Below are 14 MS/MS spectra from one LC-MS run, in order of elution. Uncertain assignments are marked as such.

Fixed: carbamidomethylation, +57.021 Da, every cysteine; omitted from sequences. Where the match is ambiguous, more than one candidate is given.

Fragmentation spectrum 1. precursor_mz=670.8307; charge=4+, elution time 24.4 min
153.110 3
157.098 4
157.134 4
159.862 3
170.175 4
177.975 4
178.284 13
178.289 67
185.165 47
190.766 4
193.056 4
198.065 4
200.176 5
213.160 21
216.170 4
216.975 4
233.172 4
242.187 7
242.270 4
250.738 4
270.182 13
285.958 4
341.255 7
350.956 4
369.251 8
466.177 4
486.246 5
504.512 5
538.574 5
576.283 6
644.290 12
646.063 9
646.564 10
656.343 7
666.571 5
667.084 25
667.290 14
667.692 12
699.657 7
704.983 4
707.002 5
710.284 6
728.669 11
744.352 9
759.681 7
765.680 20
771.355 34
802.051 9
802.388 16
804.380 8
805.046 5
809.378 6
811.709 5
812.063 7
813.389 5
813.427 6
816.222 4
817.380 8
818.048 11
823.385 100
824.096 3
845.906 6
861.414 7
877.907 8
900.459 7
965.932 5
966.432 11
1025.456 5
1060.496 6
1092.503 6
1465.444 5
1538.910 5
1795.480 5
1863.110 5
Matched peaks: 813.427 y(7), 900.459 y(8) +S, 809.378 y(15)^2, 877.907 y(16)^2 +H, 699.657 y(19)^3 +ENV, 1092.503 y(20)^2 +S, 728.669 y(20)^3, 771.355 y(21)^3 +Q, 804.380 y(22)^3 +V, 823.385 y(23)^3 +G, 646.063 y(24)^4 +I, 213.160 b(2) +VI, 270.182 b(3) +G, 369.251 b(4) +V, 845.906 y(16)-CH4SO^2, 1060.496 y(20)-CH4SO^2, 813.389 b(16)-H2O^2, 185.165 a(2), 242.187 a(3), 341.255 a(4), 666.571 precursor-NH3^4, 157.098 internal-GV
Leading candidate: VIGVQSENVHGM(ox)AASFHSGEITTHR - strong, 90%
Modifications: oxidation on M12
Precursor mass error: +4.2 ppm
Explained intensity: 44%

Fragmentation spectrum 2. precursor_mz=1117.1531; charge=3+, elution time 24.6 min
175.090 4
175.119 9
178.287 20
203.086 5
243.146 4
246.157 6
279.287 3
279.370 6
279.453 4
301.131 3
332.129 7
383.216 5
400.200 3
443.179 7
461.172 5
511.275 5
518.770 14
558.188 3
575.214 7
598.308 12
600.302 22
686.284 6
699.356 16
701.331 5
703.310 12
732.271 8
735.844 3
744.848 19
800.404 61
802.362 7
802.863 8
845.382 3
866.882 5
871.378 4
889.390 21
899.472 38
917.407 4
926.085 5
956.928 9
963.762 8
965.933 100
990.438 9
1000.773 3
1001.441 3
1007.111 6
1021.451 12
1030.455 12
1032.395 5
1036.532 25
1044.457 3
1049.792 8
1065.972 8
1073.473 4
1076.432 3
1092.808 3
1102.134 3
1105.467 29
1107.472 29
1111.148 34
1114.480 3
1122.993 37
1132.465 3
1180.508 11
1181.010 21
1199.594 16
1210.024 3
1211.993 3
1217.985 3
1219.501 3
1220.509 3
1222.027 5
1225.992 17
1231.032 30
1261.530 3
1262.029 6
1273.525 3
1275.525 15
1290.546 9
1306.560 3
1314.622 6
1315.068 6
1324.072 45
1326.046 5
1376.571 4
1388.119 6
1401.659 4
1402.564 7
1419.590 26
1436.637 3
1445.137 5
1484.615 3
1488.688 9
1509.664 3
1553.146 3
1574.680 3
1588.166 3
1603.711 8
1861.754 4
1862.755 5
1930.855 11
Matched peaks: 175.119 y(1) +R, 246.157 y(2) +A, 383.216 y(3) +H, 511.275 y(4) +Q, 598.308 y(5) +S, 699.356 y(6) +T, 800.404 y(7) +T, 899.472 y(8) +V, 1036.532 y(9) +H, 518.770 y(9)^2, 1199.594 y(10) +Y, 600.302 y(10)^2, 1314.622 y(11) +D, 1401.659 y(12) +S, 701.331 y(12)^2, 1488.688 y(13) +S, 744.848 y(13)^2, 1603.711 y(14) +D, 802.362 y(14)^2, 866.882 y(15)^2 +E, 917.407 y(16)^2 +T, 1930.855 y(17) +P, 965.933 y(17)^2, 1030.455 y(18)^2 +E, 1065.972 y(19)^2 +A, 1122.993 y(20)^2 +N, 1180.508 y(21)^2 +D, 1231.032 y(22)^2 +T, 1324.072 y(23)^2 +W, 1388.119 y(24)^2 +K, 1445.137 y(25)^2 +N, 1509.664 y(26)^2 +E, 1049.792 y(27)^3 +E, 1073.473 y(28)^3 +A, 203.086 b(2) +MA, 332.129 b(3) +E, 461.172 b(4) +E, 575.214 b(5) +N, 703.310 b(6) +K, 889.390 b(7) +W, 990.438 b(8) +T, 1105.467 b(9) +D, 1219.501 b(10) +N, 1290.546 b(11) +A, 1419.590 b(12) +E, 1861.754 b(16), 1225.992 b(21)^2, 1275.525 b(22)^2 +V, 1326.046 b(23)^2 +T, 1376.571 b(24)^2 +T, 1588.166 b(28)^2, 735.844 y(13)-H2O^2, 956.928 y(17)-H2O^2, 1021.451 y(18)-H2O^2, 1114.480 y(20)-NH3^2, 1222.027 y(22)-H2O^2, 1315.068 y(23)-H2O^2, 1436.637 y(25)-NH3^2, 558.188 b(5)-NH3, 686.284 b(6)-NH3, 871.378 b(7)-H2O, 1273.525 b(11)-NH3, 1402.564 b(12)-NH3, 175.090 a(2), 1111.148 precursor-H2O^3, 243.146 internal-NK, 301.131 internal-YH, 400.200 internal-YHV, 443.179 internal-PTED, 802.863 y(14)^2 iso1, 1181.010 y(21)^2 iso1, 1220.509 b(10) iso1, 1862.755 b(16) iso1
Leading candidate: MAEENKWTDNAEPTEDSSDYHVTTSQHAR - very strong, 99%
Modifications: none
Precursor mass error: +4.5 ppm
Explained intensity: 86%

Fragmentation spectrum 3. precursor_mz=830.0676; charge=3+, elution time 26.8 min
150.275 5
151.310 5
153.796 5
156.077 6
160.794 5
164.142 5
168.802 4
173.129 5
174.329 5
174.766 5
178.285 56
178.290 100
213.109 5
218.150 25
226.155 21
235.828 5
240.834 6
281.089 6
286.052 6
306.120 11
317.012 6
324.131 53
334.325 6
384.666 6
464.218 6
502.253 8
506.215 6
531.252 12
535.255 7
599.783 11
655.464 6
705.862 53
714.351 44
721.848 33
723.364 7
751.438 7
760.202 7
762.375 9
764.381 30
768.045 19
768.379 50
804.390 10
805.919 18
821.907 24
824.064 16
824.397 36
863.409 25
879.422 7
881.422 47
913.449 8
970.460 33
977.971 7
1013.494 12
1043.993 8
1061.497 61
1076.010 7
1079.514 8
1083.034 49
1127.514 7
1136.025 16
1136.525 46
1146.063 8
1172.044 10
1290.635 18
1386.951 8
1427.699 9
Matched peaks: 218.150 y(2) +AK, 464.218 y(4) +MD, 535.255 y(5) +A, 1061.497 y(10), 531.252 y(10)^2, 599.783 y(11)^2 +H, 970.460 y(18)^2, 1083.034 y(20)^2 +PK, 768.045 y(21)^3 +H, 324.131 b(3) +ADH, 1290.635 b(12), 1427.699 b(13) +H, 714.351 b(13)^2, 1136.025 b(21)^2, 306.120 b(3)-H2O, 804.390 b(15)-H2O^2, 1127.514 b(21)-NH3^2, 824.064 precursor-H2O^3, 824.397 precursor-NH3^3, 768.379 y(21)^3 iso1
Leading candidate: ADHPKPDSLISEHPTAQEAMDAK - strong, 90%
Modifications: none
Precursor mass error: +4.4 ppm
Explained intensity: 42%

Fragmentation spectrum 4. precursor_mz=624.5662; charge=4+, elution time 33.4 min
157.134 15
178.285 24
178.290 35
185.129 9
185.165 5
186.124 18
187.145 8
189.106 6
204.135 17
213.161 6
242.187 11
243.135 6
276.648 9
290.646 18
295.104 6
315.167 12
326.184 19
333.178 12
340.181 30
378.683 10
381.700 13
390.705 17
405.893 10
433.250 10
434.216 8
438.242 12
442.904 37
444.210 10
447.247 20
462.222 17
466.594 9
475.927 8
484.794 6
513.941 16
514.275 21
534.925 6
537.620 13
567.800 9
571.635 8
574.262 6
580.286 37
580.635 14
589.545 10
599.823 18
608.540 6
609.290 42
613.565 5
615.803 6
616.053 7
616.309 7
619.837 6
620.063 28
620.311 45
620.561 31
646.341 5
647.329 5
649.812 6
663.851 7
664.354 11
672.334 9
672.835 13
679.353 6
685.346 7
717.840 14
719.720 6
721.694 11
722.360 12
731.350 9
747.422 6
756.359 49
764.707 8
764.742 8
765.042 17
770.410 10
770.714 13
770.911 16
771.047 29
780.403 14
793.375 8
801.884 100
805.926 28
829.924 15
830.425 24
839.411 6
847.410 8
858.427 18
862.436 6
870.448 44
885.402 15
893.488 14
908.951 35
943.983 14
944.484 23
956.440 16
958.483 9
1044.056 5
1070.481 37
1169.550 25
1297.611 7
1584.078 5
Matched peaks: 204.135 y(2) +GK, 333.178 y(3) +E, 462.222 y(4) +E, 609.290 y(5) +F, 756.359 y(6) +F, 378.683 y(6)^2, 885.402 y(7) +E, 956.440 y(8) +A, 1070.481 y(9) +N, 1169.550 y(10) +V, 1297.611 y(11) +Q, 717.840 y(12)^2 +H, 801.884 y(14)^2 +PA, 534.925 y(14)^3, 858.427 y(15)^2 +I, 908.951 y(16)^2 +T, 958.483 y(17)^2 +V, 770.714 y(20)^3 +EQH, 186.124 b(2) +GK, 315.167 b(3) +E, 580.286 b(5) +QH, 290.646 b(5)^2, 679.353 b(6) +V, 340.181 b(6)^2, 780.403 b(7) +T, 390.705 b(7)^2, 893.488 b(8) +I, 447.247 b(8)^2, 599.823 b(11)^2 +PAH, 663.851 b(12)^2 +Q, 442.904 b(12)^3, 475.927 b(13)^3 +V, 770.410 b(14)^2 +N, 513.941 b(14)^3, 805.926 b(15)^2 +A, 537.620 b(15)^3, 870.448 b(16)^2 +E, 580.635 b(16)^3, 943.983 b(17)^2 +F, 721.694 b(19)^3 +FE, 764.707 b(20)^3 +E, 444.210 y(4)-H2O, 793.375 y(14)-NH3^2, 381.700 b(7)-H2O^2, 438.242 b(8)-H2O^2, 620.063 precursor-H2O^4, 620.311 precursor-NH3^4, 434.216 internal-PAHQ, 647.329 internal-PAHQVN, 514.275 b(14)^3 iso1, 620.561 precursor-NH3^4 iso1, 664.354 b(12)^2 iso1, 765.042 b(20)^3 iso1, 770.911 b(14)^2 iso1, 771.047 y(20)^3 iso1, 944.484 b(17)^2 iso1
Leading candidate: GKEQHVTIPAHQVNAEFFEEGK - very strong, 99%
Modifications: none
Precursor mass error: +4.6 ppm
Explained intensity: 73%

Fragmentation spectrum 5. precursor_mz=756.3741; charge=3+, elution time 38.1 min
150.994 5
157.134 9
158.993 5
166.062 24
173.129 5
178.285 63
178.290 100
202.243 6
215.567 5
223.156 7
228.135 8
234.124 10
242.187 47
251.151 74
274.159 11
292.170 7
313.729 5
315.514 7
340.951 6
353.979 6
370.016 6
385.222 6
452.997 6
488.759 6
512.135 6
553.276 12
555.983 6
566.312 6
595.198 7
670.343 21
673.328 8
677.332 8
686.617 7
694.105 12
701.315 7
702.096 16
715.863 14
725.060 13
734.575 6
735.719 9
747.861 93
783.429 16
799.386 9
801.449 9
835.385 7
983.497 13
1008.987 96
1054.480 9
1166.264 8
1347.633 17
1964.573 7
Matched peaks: 670.343 y(6), 783.429 y(7) +L, 1008.987 y(18)^2, 251.151 b(2) +IH, 799.386 b(14)^2, 223.156 a(2)
Leading candidate: IHPGEAMDKNLYDLPPEEAK - weak, 60%

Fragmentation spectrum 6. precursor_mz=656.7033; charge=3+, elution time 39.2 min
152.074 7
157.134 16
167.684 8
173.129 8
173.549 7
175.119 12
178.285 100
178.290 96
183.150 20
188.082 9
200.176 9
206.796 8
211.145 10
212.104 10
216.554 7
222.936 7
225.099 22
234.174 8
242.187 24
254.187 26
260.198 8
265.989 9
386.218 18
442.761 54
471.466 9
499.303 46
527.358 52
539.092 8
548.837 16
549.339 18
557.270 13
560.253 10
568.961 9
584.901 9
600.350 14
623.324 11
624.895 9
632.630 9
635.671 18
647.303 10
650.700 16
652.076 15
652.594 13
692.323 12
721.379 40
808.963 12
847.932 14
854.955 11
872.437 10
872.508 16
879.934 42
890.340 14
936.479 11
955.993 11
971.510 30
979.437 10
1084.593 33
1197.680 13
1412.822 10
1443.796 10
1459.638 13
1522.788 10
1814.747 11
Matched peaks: 260.198 y(2) +LK, 527.358 y(5) +PGL, 872.437 y(8) +DDD, 971.510 y(9) +V, 1084.593 y(10) +L, 1197.680 y(11) +L, 872.508 y(16)^2, 225.099 b(2) +SH, 386.218 b(7)^2, 442.761 b(8)^2 +L, 499.303 b(9)^2 +L, 548.837 b(10)^2 +V, 721.379 b(13)^2 +DDD, 854.955 b(16)^2 +PGL, 242.187 y(2)-H2O, 650.700 precursor-H2O^3, 549.339 b(10)^2 iso1
Leading candidate: SHKPAHLLLVDDDPGLLK - strong, 90%
Modifications: none
Precursor mass error: +2.1 ppm
Explained intensity: 37%

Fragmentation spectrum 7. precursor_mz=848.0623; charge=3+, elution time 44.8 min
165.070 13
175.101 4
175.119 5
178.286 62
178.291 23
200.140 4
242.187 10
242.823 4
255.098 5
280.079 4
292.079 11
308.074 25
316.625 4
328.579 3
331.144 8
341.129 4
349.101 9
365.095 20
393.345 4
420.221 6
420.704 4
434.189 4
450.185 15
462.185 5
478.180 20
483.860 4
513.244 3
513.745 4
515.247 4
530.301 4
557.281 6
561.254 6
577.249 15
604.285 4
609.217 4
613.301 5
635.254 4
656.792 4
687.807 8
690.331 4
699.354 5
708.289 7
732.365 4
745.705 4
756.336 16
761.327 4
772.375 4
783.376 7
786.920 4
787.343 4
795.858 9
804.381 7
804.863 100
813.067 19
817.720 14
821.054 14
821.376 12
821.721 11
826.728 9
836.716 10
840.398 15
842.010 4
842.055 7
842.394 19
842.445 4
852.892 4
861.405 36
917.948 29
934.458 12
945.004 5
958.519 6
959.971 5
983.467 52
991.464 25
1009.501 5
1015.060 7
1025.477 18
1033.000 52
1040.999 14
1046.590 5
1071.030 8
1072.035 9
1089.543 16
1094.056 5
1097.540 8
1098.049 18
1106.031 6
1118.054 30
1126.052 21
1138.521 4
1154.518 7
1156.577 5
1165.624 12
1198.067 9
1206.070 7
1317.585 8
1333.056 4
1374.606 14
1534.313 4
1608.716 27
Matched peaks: 175.119 y(1) +R, 420.221 y(4) +SSA, 557.281 y(5) +H, 783.376 y(7) +PE, 840.398 y(8) +G, 420.704 y(8)^2, 1025.477 y(10) +GQ, 513.244 y(10)^2, 1154.518 y(11) +E, 1317.585 y(12) +Y, 1374.606 y(13) +G, 687.807 y(13)^2, 756.336 y(14)^2 +H, 1608.716 y(15) +P, 804.863 y(15)^2, 861.405 y(16)^2 +L, 917.948 y(17)^2 +L, 983.467 y(18)^2 +M, 1033.000 y(19)^2 +V, 1089.543 y(20)^2 +L, 1118.054 y(21)^2 +G, 745.705 y(21)^3, 1198.067 y(22)^2 +C, 308.074 b(2) +M(ox)C, 365.095 b(3) +G, 478.180 b(4) +L, 577.249 b(5) +V, 708.289 b(6) +M, 821.376 b(7) +L, 934.458 b(8) +L, 613.301 b(11)^2 +PHG, 795.858 y(15)-H2O^2, 852.892 y(16)-NH3^2, 280.079 a(2), 450.185 a(4), 826.728 precursor-CH4SO^3, 842.055 precursor-H2O^3, 842.394 precursor-NH3^3, 331.144 internal-CGL, 513.745 y(10)^2 iso1
Leading candidate: M(ox)CGLVMLLPHGYEGQGPEHSSAR - strong, 95%
Modifications: oxidation on M1
Precursor mass error: +3.5 ppm
Explained intensity: 57%

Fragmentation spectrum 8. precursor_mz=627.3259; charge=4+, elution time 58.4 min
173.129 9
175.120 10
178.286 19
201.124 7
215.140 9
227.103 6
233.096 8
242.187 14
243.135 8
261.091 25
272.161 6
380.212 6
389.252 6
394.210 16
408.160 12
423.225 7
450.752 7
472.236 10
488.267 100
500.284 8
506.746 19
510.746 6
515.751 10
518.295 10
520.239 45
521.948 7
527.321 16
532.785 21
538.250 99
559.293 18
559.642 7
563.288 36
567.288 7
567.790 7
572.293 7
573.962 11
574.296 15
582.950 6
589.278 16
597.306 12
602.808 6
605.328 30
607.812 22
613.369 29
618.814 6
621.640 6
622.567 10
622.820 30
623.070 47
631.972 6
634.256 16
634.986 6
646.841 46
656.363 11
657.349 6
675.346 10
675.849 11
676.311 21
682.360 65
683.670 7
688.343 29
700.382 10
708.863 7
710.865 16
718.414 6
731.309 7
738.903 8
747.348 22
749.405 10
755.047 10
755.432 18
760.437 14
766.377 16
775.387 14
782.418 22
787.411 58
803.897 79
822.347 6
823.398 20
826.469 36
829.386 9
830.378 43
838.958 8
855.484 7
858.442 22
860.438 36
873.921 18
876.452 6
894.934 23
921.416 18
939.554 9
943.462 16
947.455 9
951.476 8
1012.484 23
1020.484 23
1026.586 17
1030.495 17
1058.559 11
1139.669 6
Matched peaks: 175.120 y(1) +R, 675.346 y(11)^2, 710.865 y(12)^2 +A, 775.387 y(13)^2 +E, 803.897 y(14)^2 +G, 860.438 y(15)^2 +I, 573.962 y(15)^3, 688.343 b(6), 787.411 b(7) +V, 394.210 b(7)^2, 450.752 b(8)^2 +I, 766.377 y(13)-H2O^2, 622.820 precursor-H2O^4, 623.070 precursor-NH3^4, 488.267 internal-RAPY, 574.296 y(15)^3 iso1, 675.849 y(11)^2 iso1
Leading candidate: ERAPYAVIGEATEELHLSLHDR - strong, 90%
Modifications: none
Precursor mass error: +5.3 ppm
Explained intensity: 28%

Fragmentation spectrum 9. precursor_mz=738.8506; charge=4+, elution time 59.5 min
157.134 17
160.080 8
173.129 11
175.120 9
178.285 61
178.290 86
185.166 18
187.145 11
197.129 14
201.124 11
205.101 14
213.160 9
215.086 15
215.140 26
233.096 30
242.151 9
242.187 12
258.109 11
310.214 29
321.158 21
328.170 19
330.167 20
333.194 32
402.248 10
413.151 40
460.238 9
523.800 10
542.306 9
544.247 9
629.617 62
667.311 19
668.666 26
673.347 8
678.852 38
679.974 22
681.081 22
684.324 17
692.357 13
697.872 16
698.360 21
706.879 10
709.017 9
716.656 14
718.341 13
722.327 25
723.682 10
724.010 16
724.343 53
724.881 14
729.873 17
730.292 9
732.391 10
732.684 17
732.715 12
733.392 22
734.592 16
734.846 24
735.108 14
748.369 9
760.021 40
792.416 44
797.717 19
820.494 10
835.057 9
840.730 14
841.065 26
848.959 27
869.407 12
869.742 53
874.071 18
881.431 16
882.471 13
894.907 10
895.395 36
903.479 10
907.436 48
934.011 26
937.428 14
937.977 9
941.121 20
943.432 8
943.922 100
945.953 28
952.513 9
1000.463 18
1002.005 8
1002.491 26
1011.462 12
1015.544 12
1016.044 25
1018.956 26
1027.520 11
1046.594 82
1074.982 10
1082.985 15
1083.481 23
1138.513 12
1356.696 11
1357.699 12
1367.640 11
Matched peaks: 333.194 y(2) +WK, 1367.640 y(12), 684.324 y(12)^2, 748.369 y(13)^2 +K, 937.428 y(16)^2 +CM(ox)A, 1018.956 y(17)^2 +Y, 1082.985 y(18)^2 +Q, 722.327 y(18)^3, 760.021 y(19)^3 +L, 840.730 y(21)^3 +EL, 869.742 y(22)^3 +S, 907.436 y(23)^3 +I, 941.121 y(24)^3 +T, 233.096 b(2) +MT, 797.717 b(21)^3, 874.071 b(23)^3 +ND, 215.086 b(2)-H2O, 328.170 b(3)-H2O, 544.247 b(5)-H2O, 205.101 a(2), 734.592 precursor-NH3^4, 258.109 internal-GAE, 330.167 internal-ISE, 734.846 precursor-NH3^4 iso1, 841.065 y(21)^3 iso1, 1083.481 y(18)^2 iso1
Leading candidate: MTISELLQYCM(ox)AKPGAEQSVHNDWK - very strong, 99%
Modifications: oxidation on M11
Precursor mass error: +4.0 ppm
Explained intensity: 27%

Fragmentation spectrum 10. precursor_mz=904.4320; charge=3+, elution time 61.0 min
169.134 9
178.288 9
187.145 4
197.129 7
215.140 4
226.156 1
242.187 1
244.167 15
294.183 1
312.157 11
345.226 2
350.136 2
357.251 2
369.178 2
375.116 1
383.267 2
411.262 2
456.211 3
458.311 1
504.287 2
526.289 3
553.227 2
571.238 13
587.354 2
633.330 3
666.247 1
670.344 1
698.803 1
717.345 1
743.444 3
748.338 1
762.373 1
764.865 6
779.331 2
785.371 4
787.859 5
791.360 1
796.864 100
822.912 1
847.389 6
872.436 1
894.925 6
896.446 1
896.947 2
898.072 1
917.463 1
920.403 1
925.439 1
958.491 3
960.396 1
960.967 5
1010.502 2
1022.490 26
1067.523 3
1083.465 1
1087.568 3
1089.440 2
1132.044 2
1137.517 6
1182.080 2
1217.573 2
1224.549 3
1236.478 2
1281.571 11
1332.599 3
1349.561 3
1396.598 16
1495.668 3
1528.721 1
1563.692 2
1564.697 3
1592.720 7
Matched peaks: 717.345 y(5), 917.463 y(7) +TV, 1087.568 y(9) +GI, 822.912 y(15)^2, 896.446 y(16)^2 +F, 960.967 y(17)^2 +E, 1010.502 y(18)^2 +V, 1067.523 y(19)^2 +N, 1132.044 y(20)^2 +E, 350.136 b(3) +YGE, 791.360 b(7), 920.403 b(8) +E, 896.947 y(16)^2 iso1
Leading candidate: YGEVENVEFNSDGALGITVYHQNR - strong, 90%
Modifications: none
Precursor mass error: +4.4 ppm
Explained intensity: 7%

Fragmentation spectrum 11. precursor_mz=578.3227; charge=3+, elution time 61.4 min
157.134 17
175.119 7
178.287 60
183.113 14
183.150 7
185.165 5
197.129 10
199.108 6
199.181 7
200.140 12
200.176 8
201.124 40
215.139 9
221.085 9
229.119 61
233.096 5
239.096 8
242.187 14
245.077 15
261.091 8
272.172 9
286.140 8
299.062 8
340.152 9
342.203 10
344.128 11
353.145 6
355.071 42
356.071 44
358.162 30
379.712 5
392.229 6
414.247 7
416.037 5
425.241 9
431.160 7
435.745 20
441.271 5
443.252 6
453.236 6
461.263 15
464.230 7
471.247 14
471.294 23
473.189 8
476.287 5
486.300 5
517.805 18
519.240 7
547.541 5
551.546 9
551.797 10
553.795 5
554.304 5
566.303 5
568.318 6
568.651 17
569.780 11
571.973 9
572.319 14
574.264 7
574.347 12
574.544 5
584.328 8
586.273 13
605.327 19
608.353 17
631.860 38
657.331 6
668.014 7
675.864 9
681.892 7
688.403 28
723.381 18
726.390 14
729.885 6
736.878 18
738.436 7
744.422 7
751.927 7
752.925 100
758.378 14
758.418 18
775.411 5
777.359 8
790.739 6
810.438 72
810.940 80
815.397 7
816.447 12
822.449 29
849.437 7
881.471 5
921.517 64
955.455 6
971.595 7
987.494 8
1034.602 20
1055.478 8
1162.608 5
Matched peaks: 471.294 y(4), 608.353 y(5) +H, 723.381 y(6) +D, 822.449 y(7) +V, 921.517 y(8) +V, 461.263 y(8)^2, 1034.602 y(9) +I, 517.805 y(9)^2, 574.347 y(10)^2 +L, 631.860 y(11)^2 +D, 688.403 y(12)^2 +L, 752.925 y(13)^2 +E, 810.438 y(14)^2 +D, 229.119 b(2) +LD, 358.162 b(3) +E, 471.247 b(4) +L, 586.273 b(5) +D, 340.152 b(3)-H2O, 453.236 b(4)-H2O, 201.124 a(2), 443.252 a(4), 572.319 precursor-H2O^3, 245.077 internal-DE, 342.203 internal-LDL, 441.271 internal-DLIV, 473.189 internal-DELD, 810.940 y(14)^2 iso1
Leading candidate: LDELDLIVVDHPQVK - very strong, 99%
Modifications: none
Precursor mass error: +3.2 ppm
Explained intensity: 51%

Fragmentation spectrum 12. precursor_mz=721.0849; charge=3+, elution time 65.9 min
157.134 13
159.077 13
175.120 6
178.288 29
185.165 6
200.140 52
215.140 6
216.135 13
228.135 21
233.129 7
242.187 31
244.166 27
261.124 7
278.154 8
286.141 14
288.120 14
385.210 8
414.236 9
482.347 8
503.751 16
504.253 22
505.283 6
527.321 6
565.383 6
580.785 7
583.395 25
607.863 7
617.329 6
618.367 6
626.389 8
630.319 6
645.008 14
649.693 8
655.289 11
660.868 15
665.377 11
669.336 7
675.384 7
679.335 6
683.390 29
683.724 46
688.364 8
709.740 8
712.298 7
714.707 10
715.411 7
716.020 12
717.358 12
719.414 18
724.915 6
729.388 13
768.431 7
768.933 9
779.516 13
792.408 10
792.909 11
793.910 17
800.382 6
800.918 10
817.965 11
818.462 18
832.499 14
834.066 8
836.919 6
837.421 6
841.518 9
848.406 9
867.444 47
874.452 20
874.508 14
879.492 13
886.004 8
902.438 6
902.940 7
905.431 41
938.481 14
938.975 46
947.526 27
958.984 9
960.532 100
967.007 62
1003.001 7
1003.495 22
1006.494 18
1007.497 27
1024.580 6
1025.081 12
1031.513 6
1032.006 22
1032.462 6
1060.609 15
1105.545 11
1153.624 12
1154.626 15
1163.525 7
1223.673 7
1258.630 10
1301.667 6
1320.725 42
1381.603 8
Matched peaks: 278.154 y(2) +MK, 505.283 y(4) +NL, 618.367 y(5) +L, 719.414 y(6) +T, 832.499 y(7) +I, 947.526 y(8) +D, 1060.609 y(9) +I, 1223.673 y(10) +Y, 1320.725 y(11) +P, 660.868 y(11)^2, 724.915 y(12)^2 +K, 768.431 y(13)^2 +S, 817.965 y(14)^2 +V, 874.508 y(15)^2 +L, 960.532 y(17)^2 +GD, 1024.580 y(18)^2 +K, 683.390 y(18)^3, 242.187 b(2) +IK, 414.236 b(4) +GD, 527.321 b(5) +L, 626.389 b(6) +V, 841.518 b(8) +SK, 607.863 b(11)^2 +PYI, 665.377 b(12)^2 +D, 886.004 b(16)^2, 261.124 y(2)-NH3, 715.411 precursor-NH3^3, 286.141 internal-GDL, 385.210 internal-GDLV, 683.724 y(18)^3 iso1, 768.933 y(13)^2 iso1, 818.462 y(14)^2 iso1, 1025.081 y(18)^2 iso1
Leading candidate: IKGDLVSKPYIDITLNLMK - very strong, 99%
Modifications: none
Precursor mass error: +4.6 ppm
Explained intensity: 36%
Likely co-fragmented peptide: RLVITPVDGSDPYEEMIPK/3 at m/z 720.38, with 244.166 y(2), 482.347 b(4), 583.395 b(5), 779.516 b(7), 1006.494 y(8), 1153.624 b(11)

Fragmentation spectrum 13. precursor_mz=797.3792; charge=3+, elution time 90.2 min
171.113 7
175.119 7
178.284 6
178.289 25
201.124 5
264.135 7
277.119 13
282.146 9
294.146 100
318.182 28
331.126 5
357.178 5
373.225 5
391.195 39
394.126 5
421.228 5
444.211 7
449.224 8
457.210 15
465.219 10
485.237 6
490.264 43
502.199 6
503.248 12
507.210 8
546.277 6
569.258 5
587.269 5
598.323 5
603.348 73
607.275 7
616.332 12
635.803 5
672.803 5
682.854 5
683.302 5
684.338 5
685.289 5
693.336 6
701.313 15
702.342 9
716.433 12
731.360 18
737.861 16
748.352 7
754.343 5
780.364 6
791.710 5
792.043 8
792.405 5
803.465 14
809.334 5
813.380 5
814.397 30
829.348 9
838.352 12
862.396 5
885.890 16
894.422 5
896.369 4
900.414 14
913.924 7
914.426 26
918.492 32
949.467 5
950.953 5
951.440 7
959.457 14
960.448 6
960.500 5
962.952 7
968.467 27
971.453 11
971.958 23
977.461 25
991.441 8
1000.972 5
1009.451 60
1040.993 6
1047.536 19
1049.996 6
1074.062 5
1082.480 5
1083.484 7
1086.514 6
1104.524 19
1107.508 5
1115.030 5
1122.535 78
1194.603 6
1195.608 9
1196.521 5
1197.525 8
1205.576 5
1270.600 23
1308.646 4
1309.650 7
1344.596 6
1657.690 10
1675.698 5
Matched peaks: 175.119 y(1) +R, 391.195 y(3) +SE, 490.264 y(4) +V, 603.348 y(5) +L, 716.433 y(6) +I, 803.465 y(7) +S, 918.492 y(8) +D, 1047.536 y(9) +E, 1194.603 y(10) +F, 1308.646 y(11) +N, 171.113 b(2) +VA, 318.182 b(3) +F, 465.219 b(4) +M(ox), 748.352 b(6) +PW, 862.396 b(7) +N, 1082.480 b(9) +GY, 1196.521 b(10) +N, 813.380 y(14)-NH3^2, 791.710 precursor-NH3^3, 792.043 precursor-NH3^3 iso1, 1083.484 b(9) iso1, 1197.525 b(10) iso1, 1309.650 y(11) iso1
Leading candidate: VAFM(ox)PWNGYNFEDSILVSER - strong, 90%; alternatively VAFMPW(ox)NGYNFEDSILVSER - very weak, 5%
Modifications: oxidation on M4
Precursor mass error: +4.6 ppm
Explained intensity: 28%

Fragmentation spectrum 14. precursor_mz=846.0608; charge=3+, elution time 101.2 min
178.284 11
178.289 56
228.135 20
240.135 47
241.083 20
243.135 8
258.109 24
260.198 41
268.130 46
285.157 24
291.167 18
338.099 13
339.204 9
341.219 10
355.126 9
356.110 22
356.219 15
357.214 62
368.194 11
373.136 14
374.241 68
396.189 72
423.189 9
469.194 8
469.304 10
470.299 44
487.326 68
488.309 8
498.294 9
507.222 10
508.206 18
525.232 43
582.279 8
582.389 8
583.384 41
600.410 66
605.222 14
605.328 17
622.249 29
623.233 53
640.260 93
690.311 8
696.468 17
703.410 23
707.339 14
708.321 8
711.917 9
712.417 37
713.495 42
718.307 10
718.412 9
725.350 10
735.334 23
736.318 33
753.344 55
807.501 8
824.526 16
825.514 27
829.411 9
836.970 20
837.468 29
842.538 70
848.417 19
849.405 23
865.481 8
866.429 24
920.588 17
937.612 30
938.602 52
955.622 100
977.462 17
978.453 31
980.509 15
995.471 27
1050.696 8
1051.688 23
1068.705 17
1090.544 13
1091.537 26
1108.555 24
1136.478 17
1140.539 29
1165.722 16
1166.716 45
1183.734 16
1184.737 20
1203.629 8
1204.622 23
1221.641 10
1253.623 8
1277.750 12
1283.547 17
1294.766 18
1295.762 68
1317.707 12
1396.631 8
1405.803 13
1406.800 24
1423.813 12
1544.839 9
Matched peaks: 291.167 y(3) +SGK, 605.328 y(6) +NTV, 718.412 y(7) +I, 865.481 y(8) +F, 980.509 y(9) +D, 1140.539 y(10) +C, 1253.623 y(11) +L, 1136.478 b(10), 1283.547 b(11) +F, 1396.631 b(12) +L
Leading candidate: IGIDDQDSYEFLCDFINTVSGK - strong, 90%
Modifications: only the fixed ones
Precursor mass error: +5.1 ppm
Explained intensity: 6%

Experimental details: The specimen is from Escherichia coli. Experimental condition: fraction: peptide SEC fraction 8. Enzymatic digestion was performed using trypsin. Instrument and fragmentation method: Orbitrap Fusion Lumos, HCD.